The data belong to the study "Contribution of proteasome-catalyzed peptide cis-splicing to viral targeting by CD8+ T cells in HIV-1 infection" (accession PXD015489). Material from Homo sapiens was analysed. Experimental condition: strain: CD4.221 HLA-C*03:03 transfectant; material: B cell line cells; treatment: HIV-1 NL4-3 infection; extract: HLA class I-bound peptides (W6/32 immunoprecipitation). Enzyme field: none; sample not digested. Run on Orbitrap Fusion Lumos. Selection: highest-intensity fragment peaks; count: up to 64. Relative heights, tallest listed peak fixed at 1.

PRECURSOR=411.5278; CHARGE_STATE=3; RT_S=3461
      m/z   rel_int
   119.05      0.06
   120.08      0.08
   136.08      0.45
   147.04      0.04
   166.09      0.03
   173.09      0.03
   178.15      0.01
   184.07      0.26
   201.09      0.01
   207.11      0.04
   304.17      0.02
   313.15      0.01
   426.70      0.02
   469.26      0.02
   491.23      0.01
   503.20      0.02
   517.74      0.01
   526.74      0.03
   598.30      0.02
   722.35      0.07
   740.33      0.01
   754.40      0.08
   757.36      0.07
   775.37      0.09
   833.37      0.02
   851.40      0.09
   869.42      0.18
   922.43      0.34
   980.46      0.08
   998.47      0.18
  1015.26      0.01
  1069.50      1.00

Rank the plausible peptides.
YAEDRERFF - 0.99

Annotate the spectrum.
120.08 (F immonium) | 136.08 (Y immonium) | 166.09 (y1) | 173.09 (internal-AE-CO) | 201.09 (internal-AE) | 207.11 (a2) | 313.15 (y2) | 426.70 (y6-NH3++) | 469.26 (y3) | 526.74 (y8-NH3++) | 598.30 (y4) | 754.40 (y5) | 869.42 (y6) | 980.46 (y7-H2O) | 998.47 (y7) | 1069.50 (y8)

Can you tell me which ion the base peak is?
It is y8 at m/z 1069.50: the last 8 residues (AEDRERFF), charge 1+.

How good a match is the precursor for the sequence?
Calculated m/z: 411.5280; error: -0.5 ppm.

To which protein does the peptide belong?
Kinesin-like protein KIF20B (KIF20B, Q96Q89), residues 1487 to 1495.

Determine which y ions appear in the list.
y1, y2, y3, y4, y5, y6, y7 and y8.